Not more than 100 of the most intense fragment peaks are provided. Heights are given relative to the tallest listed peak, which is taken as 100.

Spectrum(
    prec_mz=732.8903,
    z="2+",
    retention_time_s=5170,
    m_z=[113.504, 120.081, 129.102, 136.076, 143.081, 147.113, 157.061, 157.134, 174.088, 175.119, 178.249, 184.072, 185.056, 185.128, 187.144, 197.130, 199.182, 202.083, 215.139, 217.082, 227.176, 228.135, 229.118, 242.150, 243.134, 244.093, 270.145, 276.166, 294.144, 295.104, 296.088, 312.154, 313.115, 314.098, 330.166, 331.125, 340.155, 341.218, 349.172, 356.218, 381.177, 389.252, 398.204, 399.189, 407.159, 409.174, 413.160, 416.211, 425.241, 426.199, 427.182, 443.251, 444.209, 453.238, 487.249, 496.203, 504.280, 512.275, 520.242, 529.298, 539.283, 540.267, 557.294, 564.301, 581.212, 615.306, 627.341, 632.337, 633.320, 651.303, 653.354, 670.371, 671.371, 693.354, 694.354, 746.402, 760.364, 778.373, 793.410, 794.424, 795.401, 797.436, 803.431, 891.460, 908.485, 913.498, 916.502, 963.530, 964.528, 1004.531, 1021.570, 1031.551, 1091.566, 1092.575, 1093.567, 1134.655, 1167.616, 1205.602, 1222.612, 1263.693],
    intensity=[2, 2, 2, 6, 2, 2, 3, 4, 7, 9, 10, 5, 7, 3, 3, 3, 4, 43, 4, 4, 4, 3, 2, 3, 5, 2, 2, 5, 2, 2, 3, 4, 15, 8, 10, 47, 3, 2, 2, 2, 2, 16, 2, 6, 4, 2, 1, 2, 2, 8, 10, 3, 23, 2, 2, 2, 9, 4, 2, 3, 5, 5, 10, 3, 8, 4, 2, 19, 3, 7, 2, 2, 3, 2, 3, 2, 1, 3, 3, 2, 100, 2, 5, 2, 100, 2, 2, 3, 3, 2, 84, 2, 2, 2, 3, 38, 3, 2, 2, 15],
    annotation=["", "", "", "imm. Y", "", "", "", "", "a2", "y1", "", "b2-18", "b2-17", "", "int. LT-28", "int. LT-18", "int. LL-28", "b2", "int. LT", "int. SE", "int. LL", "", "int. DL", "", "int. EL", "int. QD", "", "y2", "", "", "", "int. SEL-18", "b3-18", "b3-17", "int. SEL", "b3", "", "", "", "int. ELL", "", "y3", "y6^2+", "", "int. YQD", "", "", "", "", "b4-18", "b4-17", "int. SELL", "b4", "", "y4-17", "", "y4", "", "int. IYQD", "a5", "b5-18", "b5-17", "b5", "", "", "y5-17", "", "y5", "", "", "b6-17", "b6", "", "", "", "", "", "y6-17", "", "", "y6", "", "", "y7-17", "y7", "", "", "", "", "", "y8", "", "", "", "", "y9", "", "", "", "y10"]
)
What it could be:
1) NSELLIYQDLTR, probability 99%
PTMs: none
Monoisotopic mass: 1463.7620 Da
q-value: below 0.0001
Order not fixed by the main ion series: N1-S2

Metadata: Sampled organism(s): Moorella thermoacetica ATCC 39073. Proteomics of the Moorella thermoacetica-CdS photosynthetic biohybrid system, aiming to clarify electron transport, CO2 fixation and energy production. Sample details: strain: ATCC 39073. The enzyme used for digestion was trypsin. Spectra were acquired by HCD fragmentation; the instrument was Orbitrap Fusion Lumos.